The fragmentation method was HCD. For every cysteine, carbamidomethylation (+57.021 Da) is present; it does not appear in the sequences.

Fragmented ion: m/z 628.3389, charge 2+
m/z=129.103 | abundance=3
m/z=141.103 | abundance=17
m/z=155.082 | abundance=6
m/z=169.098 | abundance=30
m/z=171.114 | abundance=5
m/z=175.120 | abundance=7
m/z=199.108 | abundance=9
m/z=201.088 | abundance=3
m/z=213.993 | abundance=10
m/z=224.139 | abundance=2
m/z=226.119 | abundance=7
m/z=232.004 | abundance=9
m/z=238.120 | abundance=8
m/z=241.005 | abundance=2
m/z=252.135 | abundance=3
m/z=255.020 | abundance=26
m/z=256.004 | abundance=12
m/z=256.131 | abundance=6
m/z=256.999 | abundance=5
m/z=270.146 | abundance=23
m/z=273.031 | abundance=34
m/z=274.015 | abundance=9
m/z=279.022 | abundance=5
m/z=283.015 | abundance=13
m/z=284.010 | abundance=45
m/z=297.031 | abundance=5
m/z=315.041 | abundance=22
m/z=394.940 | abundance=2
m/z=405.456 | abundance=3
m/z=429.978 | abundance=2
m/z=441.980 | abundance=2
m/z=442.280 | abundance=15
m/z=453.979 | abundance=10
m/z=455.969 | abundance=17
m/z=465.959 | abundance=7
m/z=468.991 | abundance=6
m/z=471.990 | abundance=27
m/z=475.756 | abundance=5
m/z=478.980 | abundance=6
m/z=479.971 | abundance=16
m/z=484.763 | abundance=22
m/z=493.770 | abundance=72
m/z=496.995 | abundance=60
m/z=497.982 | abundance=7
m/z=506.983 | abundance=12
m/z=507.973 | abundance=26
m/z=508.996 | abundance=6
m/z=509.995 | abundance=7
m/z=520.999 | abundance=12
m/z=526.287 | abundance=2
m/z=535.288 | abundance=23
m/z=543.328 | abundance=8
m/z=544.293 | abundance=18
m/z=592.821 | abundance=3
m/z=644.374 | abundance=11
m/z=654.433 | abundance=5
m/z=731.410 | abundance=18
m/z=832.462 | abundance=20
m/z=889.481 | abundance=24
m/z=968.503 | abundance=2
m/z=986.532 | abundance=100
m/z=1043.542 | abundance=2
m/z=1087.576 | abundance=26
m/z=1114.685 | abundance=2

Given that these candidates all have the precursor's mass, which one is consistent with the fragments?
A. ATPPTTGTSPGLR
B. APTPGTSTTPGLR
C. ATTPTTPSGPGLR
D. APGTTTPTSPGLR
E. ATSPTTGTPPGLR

Answer: B (APTPGTSTTPGLR). Per candidate, the matched b and y ions number 7 for A, 14 for B, 3 for C, 7 for D and 3 for E.

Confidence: almost certain, 99%
Peak identities: 141.103 (a2), 155.082 (internal PG), 169.098 (b2), 171.114 (internal GL), 175.120 (y1), 199.108 (internal PT), 238.120 (internal TPG-H2O), 252.135 (b3-H2O), 256.131 (internal TPG), 270.146 (b3), 442.280 (y4), 484.763 (y10-H2O(2+)), 493.770 (y10(2+)), 535.288 (y11-H2O(2+)), 543.328 (y5), 544.293 (y11(2+)), 592.821 (y12(2+)), 644.374 (y6), 731.410 (y7), 832.462 (y8), 889.481 (y9), 986.532 (y10), 1087.576 (y11)